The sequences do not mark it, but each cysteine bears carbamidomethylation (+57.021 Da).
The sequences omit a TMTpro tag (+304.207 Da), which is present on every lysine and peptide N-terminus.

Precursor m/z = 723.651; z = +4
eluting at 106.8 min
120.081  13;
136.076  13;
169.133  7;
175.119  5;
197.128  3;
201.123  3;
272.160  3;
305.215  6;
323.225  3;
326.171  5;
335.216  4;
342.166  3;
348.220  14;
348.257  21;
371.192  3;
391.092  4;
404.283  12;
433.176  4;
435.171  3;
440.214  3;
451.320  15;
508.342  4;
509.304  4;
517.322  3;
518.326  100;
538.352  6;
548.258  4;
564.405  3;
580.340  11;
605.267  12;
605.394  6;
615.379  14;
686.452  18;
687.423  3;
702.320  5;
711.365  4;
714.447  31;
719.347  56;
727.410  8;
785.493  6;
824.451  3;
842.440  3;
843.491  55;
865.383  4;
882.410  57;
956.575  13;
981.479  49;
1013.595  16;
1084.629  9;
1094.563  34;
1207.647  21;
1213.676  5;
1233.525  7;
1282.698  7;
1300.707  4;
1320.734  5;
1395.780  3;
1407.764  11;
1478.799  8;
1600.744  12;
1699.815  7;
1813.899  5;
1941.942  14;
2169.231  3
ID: VNPVEIGAESLASLLIVYPW(diox)TQR
Conf.: 85%
Modified residues: dioxidation on W20; Molecular formula: C126[13C]7H212N30[15N]2O39; Matched intensity: 75%; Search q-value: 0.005; Stretches of unproven order: P19-Q22
Matched peaks: 136.076 [immonium Y]; 169.133 [int(PV-CO)]; 175.119 [y1]; 197.128 [int(PV)]; 201.123 [int(SL)]; 272.160 [int(SLA)]; 305.215 [cleaved tag]; 326.171 [int(PVE)]; 371.192 [int(EIGA)]; 404.283 [b1]; 440.214 [int(NPVE)]; 518.326 [b2]; 605.267 [y4-NH3]; 615.379 [b3]; 686.452 [a4]; 702.320 [y5-NH3]; 714.447 [b4]; 719.347 [y5]; 843.491 [b5]; 865.383 [y6-NH3]; 882.410 [y6]; 956.575 [b6]; 981.479 [y7]; 1013.595 [b7]; 1084.629 [b8]; 1094.563 [y8]; 1207.647 [y9]; 1213.676 [b9]; 1282.698 [b10-H2O]; 1300.707 [b10]; 1320.734 [y10]; 1395.780 [b11-H2O]; 1407.764 [y11]; 1478.799 [y12]

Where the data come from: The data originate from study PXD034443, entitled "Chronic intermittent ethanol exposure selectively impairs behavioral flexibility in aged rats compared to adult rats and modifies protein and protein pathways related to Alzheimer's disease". The sample derives from Rattus norvegicus. Recorded for this sample: material: hippocampus; time: aged (70 weeks old at start); tmt mix: ethanol gavage and water gavage rats; fraction: 22. Enzyme: trypsin. MS/MS acquired on Q Exactive HF.